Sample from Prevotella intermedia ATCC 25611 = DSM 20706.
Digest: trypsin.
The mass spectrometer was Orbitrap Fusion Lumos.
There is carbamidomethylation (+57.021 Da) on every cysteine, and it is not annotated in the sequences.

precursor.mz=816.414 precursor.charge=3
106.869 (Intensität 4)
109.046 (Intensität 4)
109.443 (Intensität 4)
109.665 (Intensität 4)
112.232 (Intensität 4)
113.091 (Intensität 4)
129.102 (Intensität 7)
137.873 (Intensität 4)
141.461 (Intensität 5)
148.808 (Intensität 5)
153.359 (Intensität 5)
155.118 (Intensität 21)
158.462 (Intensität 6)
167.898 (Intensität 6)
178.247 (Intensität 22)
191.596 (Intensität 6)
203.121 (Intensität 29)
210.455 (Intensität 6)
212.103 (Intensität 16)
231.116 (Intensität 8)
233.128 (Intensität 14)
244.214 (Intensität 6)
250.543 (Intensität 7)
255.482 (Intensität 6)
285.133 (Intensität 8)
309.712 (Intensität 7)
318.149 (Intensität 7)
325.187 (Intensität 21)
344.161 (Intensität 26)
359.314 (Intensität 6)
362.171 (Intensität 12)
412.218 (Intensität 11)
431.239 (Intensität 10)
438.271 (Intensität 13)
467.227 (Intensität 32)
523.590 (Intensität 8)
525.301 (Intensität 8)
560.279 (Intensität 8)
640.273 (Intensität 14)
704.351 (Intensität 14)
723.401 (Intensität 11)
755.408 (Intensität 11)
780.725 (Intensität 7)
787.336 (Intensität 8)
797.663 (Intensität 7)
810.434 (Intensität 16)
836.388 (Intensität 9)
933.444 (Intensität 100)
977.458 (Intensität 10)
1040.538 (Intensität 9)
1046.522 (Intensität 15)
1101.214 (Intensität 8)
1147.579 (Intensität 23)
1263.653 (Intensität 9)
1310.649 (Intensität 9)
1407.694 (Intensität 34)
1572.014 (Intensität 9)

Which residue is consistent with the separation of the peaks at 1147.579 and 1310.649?
With a residue mass of 163.063, tyrosine (Y) matches the gap of 163.070.

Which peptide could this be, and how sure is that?
1) VMSPNILVGEPYTLPFEEHFK - confident, 99%

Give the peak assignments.
y7 at 933.44, y11 at 1407.69, y7^2+ at 467.23, a2 at 203.12, int. PYT-H2O at 344.16, y9 at 1147.58, int. PNI at 325.19, int. PN at 212.10, y8 at 1046.52, y11^2+ at 704.35, int. PFEEH at 640.27, int. PNIL at 438.27, int. PYT at 362.17, int. SPNI at 412.22, b7 at 755.41, y3 at 431.24, b10 at 1040.54, y10 at 1310.65, y6 at 836.39, int. PFEEHF at 787.34, y4 at 560.28, b2 at 231.12, int. HF at 285.13, b3 at 318.15, y1-H2O at 129.10

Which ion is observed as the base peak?
It is y7 at m/z 933.444: the last 7 residues (PFEEHFK), charge 1+.

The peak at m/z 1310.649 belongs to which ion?
The peak at m/z 1310.649 is y10: the last 10 residues (YTLPFEEHFK), charge 1+.